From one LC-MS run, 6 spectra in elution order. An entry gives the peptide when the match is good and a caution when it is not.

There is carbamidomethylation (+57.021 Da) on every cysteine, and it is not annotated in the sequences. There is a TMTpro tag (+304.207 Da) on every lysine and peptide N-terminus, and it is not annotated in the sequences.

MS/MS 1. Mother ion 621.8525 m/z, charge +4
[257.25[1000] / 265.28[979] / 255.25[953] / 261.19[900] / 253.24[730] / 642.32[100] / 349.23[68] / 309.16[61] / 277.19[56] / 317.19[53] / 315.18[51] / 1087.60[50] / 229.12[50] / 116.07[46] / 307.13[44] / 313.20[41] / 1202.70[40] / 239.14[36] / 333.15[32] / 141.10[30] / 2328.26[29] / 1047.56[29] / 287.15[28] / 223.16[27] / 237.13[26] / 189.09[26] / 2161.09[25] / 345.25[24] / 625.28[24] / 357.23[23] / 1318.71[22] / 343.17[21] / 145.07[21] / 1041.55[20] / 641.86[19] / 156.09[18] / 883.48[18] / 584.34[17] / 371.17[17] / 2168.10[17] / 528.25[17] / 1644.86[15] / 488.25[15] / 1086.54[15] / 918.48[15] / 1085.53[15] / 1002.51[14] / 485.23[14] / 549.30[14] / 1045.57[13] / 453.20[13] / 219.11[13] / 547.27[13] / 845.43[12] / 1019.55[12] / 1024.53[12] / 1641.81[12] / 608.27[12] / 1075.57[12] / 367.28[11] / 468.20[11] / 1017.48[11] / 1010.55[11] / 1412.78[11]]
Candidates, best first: {"SKDLDDQKPGPSER": 0.90}
Mass error: +0.3 ppm | Explained intensity: 4%
Fragment assignments:
ion	m/z
y4	488.25
y5-NH3	528.25
b5++	584.34
y6-NH3	625.28
b6++	641.86
y6	642.32
y8	1202.70

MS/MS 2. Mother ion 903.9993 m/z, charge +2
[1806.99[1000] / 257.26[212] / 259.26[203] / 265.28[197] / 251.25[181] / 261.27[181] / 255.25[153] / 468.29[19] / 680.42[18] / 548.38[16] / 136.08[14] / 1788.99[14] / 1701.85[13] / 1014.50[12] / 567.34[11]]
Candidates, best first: {"YVECSALTQK": 0.90}
Mass error: -0.1 ppm | Explained intensity: 48%
Fragment assignments:
ion	m/z
immonium Y	136.08
b1	468.29
b2	567.34
y3	680.42
b6	1014.50
p	1806.99

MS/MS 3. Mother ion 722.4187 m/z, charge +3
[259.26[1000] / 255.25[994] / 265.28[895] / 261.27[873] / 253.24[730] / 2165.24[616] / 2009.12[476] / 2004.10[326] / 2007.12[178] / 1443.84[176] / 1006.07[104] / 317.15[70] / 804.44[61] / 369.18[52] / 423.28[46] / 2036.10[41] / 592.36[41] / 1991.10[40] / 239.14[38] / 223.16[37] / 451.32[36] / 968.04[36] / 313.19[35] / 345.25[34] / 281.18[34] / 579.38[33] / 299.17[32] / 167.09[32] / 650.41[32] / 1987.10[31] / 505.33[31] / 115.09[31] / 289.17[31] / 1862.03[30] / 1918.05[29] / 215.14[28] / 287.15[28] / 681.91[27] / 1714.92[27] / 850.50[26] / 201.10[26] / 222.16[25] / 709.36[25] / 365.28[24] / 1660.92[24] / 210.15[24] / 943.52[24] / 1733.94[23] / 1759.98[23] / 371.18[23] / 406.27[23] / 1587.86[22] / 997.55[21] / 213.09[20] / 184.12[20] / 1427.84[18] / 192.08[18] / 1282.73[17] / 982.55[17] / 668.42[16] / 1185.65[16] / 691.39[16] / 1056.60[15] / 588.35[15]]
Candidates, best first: {"TVSPDRLELEAAQK": 0.90}
Mass error: -0.3 ppm | Explained intensity: 13%
Fragment assignments:
ion	m/z
y1	451.32
b2	505.33
y2	579.38
b3	592.36
y3	650.41
b5	804.44
y5	850.50
b6-NH3	943.52
b7-NH3	1056.60
b8-NH3	1185.65
y12	1660.92
b13	1714.92
y13	1759.98
p	2165.24

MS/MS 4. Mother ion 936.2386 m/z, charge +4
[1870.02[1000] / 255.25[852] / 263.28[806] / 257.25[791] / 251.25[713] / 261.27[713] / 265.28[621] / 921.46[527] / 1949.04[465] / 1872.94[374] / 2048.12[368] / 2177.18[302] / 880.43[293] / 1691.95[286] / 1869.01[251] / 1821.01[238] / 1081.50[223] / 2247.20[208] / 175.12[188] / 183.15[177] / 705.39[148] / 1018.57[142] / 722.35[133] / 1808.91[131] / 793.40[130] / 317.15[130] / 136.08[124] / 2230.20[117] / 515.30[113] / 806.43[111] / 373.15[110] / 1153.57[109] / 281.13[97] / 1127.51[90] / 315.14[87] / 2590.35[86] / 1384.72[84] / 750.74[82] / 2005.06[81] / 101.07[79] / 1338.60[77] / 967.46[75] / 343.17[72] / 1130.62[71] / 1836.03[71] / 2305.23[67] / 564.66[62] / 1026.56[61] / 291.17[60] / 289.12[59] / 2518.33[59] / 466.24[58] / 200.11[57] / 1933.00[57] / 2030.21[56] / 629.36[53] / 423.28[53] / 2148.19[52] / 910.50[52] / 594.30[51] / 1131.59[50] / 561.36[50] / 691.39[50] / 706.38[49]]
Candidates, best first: {"QSGQTDPLQKEEVQAGVDAANSSAQQYQR": 0.90}
Mass error: +10.7 ppm | Explained intensity: 26%
Fragment assignments:
ion	m/z
immonium Q	101.07
immonium Y	136.08
y1	175.12
y3	466.24
y4	594.30
b4	705.39
y5	722.35
y6	793.40
b5	806.43
y7	880.43
b6	921.46
y8	967.46
y9	1081.50
b8	1131.59
y12	1338.60
b10	1691.95
b11	1821.01
b12-NH3	1933.00
b14	2177.18
b15-H2O	2230.20
b16	2305.23
b19	2590.35

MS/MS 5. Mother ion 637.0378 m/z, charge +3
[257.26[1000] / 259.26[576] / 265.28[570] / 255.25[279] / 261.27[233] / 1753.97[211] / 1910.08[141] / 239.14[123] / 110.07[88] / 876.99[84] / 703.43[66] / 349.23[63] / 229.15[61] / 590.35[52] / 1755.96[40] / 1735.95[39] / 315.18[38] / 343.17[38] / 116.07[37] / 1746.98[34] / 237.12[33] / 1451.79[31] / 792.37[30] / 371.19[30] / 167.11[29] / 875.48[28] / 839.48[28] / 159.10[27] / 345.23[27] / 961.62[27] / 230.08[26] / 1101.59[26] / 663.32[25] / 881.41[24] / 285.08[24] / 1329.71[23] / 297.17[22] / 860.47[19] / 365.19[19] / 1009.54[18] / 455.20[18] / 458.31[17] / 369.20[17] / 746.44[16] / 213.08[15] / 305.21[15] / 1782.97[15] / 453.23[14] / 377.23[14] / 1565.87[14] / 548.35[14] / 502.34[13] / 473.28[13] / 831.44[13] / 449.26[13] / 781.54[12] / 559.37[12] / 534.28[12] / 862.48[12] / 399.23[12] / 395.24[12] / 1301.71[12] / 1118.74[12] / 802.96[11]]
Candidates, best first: {"NDEELNKLLGR": 0.90}
Mass error: -0.5 ppm | Explained intensity: 4%
Fragment assignments:
ion	m/z
cleaved tag	305.21
y3	345.23
y4	458.31
b2	534.28
y7++	559.37
b3	663.32
b4	792.37
b9++	839.48
b7	1451.79

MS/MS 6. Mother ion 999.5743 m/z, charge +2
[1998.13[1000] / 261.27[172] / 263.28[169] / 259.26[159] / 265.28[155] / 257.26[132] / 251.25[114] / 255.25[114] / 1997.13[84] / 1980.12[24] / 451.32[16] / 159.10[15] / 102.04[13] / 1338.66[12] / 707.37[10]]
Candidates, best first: {"SEWGSLLEELVK": 0.60}
Fragment assignments:
ion	m/z
y1	451.32
b3	707.37
p	1998.13

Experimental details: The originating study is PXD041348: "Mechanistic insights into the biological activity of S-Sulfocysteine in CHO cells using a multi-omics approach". The sample originates from Cricetulus griseus. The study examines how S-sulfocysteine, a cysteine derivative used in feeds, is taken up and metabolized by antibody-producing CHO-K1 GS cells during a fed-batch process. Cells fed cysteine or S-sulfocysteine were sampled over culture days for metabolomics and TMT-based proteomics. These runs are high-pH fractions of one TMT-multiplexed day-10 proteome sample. The sample: run type: fraction series; strain: CHO-K1 GS; material: cells; extract: tryptic peptides, high pH reversed-phase fraction; fraction: fraction 3. enzyme=trypsin. Mass spectrometer used: timsTOF Pro.